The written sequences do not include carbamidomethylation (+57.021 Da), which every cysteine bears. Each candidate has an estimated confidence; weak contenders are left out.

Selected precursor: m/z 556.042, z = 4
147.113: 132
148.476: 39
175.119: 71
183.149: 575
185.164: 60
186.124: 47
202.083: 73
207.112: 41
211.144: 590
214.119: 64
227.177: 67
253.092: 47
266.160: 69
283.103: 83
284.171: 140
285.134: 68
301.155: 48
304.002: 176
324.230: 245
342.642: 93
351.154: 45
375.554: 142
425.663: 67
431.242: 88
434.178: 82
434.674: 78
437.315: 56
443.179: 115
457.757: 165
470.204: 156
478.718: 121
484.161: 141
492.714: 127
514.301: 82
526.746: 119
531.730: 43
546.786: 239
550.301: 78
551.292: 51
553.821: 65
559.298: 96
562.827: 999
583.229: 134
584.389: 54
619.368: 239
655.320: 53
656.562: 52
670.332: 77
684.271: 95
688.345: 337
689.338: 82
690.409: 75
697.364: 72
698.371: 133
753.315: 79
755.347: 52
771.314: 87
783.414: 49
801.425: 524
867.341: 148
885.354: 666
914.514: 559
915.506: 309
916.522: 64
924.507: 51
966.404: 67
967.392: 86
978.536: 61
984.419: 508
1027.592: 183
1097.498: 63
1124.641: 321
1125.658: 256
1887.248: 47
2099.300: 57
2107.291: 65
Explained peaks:
147.11 → y1 +K
284.17 → y2 +H
431.24 → y3 +F
559.30 → y4 +Q
688.35 → y5 +E
801.43 → y6 +L
914.51 → y7 +L
457.76 → y7^2
1027.59 → y8 +L
514.30 → y8^2
1124.64 → y9 +P
562.83 → y9^2
375.55 → y9^3
619.37 → y10^2 +L
484.16 → b4
583.23 → b5 +V
684.27 → b6 +T
342.64 → b6^2
771.31 → b7 +S
885.35 → b8 +N
443.18 → b8^2
984.42 → b9 +V
492.71 → b9^2
1097.50 → b10 +L
266.16 → y2-H2O
670.33 → y5-H2O
783.41 → y6-H2O
553.82 → y9-H2O^2
867.34 → b8-H2O
434.18 → b8-H2O^2
966.40 → b9-H2O
967.39 → b9-NH3
183.15 → internal-LP-CO
186.12 → internal-NV-CO
202.08 → internal-SN
211.14 → internal-LP
214.12 → internal-NV
227.18 → internal-LL
253.09 → internal-DH
285.13 → internal-FH
324.23 → internal-LPL
437.32 → internal-LPLL
Putative peptide: ACDHVTSNVLPLLLEQFHK 99%
PTMs: only the fixed ones
Elemental formula: C99H157N27O29S
Bond coverage: 15 of 18
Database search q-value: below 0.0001
Protein's organism: Bos taurus
Observed mass: 2220.139 Da

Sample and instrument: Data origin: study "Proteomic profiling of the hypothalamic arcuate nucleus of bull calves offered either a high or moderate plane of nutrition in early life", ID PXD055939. Organism of origin: Bos taurus. Experimental condition: material: hypothalamic arcuate nucleus. The peptides come from proteins digested with trypsin. Spectra were acquired by HCD fragmentation; the instrument was Q Exactive HF.